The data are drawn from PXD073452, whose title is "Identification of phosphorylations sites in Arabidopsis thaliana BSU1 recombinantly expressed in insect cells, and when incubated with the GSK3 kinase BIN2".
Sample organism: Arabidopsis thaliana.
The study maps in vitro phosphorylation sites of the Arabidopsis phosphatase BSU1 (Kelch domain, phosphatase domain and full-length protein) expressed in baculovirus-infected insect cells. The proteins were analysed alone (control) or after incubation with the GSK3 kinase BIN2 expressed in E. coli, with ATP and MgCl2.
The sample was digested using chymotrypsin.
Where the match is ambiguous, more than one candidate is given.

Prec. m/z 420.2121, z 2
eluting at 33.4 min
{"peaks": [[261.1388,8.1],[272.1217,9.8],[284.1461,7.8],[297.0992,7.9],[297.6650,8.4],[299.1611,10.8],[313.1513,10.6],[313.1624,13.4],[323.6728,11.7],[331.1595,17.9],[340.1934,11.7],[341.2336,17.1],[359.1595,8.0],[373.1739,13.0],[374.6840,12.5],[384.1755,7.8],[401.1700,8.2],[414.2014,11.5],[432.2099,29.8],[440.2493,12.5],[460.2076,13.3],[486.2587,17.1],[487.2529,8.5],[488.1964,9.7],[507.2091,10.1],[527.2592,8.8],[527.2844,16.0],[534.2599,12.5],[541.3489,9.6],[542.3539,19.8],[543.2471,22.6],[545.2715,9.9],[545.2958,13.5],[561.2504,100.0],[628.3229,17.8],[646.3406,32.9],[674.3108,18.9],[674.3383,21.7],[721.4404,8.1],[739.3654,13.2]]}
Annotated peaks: 432.2099 b4, 561.2504 b5, 674.3383 b6, 414.2014 b4-18, 543.2471 b5-18, 272.1217 b5-18^2, 646.3406 a6, 313.1513 SKD-18 internal, 331.1595 SKD internal, 373.1739 KDE internal, 486.2587 KDEL internal
Peptide call: TSKDELF
Estimated confidence: 80%
Alternative assignments: something else - 20%
Neutral mass: 838.410 Da